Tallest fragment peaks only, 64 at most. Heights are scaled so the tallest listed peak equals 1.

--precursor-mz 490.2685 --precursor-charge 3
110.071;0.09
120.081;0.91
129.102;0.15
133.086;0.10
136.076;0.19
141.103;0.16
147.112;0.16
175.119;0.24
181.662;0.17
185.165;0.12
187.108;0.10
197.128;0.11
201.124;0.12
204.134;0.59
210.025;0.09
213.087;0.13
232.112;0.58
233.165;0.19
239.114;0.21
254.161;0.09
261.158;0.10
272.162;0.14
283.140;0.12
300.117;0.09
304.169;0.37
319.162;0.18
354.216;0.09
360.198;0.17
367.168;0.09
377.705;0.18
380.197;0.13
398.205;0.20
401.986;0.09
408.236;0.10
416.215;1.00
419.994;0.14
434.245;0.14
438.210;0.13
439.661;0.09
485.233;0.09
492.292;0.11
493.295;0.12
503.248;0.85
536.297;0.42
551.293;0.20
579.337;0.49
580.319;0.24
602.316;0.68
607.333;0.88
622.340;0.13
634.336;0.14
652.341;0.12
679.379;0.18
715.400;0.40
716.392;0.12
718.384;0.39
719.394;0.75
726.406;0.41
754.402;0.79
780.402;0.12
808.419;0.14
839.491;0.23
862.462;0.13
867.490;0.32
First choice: RPPGQAFLVSPDGK - 0.99
Modifications: none | Chemical formula: C66H105N19O19 | Calculated monoisotopic mass: 1467.7834 Da | Backbone bonds with an ion: 11 of 13 | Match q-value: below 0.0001 | Protein match: ESX-1 secretion system protein EccCb1 (eccCb1, P9WNB1) | Location: 556-569 | Measured neutral mass: 1467.784 Da | Order not fixed by the main ion series: R1-P2, P3-G4
Marked peaks: [(120.081, "imm(F)"), (129.102, "y1-H2O"), (147.112, "y1"), (187.108, "y2-NH3"), (204.134, "y2"), (213.087, "int PD"), (233.165, "int FL-CO"), (254.161, "b2"), (261.158, "int FL"), (283.140, "int PGQ"), (300.117, "int SPD"), (304.169, "b6^2"), (319.162, "y3"), (377.705, "b7^2"), (380.197, "int PPGQ"), (398.205, "y4-H2O"), (408.236, "b4"), (416.215, "y4"), (434.245, "b8^2"), (485.233, "y5-H2O"), (503.248, "y5"), (536.297, "b5"), (579.337, "a6"), (602.316, "y6"), (607.333, "b6"), (715.400, "y7"), (726.406, "a7"), (754.402, "b7"), (839.491, "a8"), (862.462, "y8"), (867.490, "b8")]

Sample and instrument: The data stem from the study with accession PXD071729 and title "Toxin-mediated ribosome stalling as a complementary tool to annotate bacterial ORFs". Species sampled: Mycobacterium tuberculosis H37Rv. The enzyme used for digestion was trypsin. Mass spectrometer used: Orbitrap Eclipse.